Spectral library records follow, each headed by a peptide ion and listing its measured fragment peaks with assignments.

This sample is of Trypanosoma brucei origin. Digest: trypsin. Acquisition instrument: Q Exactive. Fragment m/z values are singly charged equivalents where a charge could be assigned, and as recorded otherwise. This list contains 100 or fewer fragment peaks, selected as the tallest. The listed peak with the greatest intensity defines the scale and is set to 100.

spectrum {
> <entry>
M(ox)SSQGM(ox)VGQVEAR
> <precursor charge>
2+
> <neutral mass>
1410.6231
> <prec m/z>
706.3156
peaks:
102.055;2 <E immonium>
108.363;2
110.072;13
115.051;3
115.087;3
120.081;3
126.055;18
127.038;4
129.066;3
129.103;24
136.076;12
138.055;21
143.082;12
147.114;3
153.066;4
154.013;3
168.066;3
171.076;6 <b2-64>
173.128;3
175.119;28 <y1>
190.635;2
204.087;21
204.135;4
207.080;16 <a2>
216.099;3
217.063;3 <b2-18>
229.010;2
235.075;47 <b2>
240.098;4
246.156;30 <y2>
289.163;3
304.096;13 <b3-18>
317.219;3
322.108;6 <b3>
339.134;5
375.200;21 <y3>
440.145;2
445.940;2
474.266;21 <y4>
477.818;3
478.592;11
480.093;3
484.868;6
501.721;4
505.442;11
548.252;18
557.482;11
557.801;11
557.889;12
565.703;21
572.579;17
581.773;19
601.245;15
614.507;22
621.212;21
632.793;18 <y12^2+>
633.790;23
634.910;24
637.030;14
638.246;21
640.174;19
645.944;17
657.473;20
659.349;100 <y6>
675.276;11
690.201;6
693.785;9
699.745;9
712.546;3
758.419;45 <y7>
841.456;3 <y8-64>
852.381;3
898.473;54 <y9-64>
905.445;10 <y8>
911.392;3
962.473;47 <y9>
978.457;5
1026.524;18
1090.525;18 <y10>
1113.557;9
1177.568;5 <y11>
1225.552;6
1418.662;15
}
Estimated probability: 0.99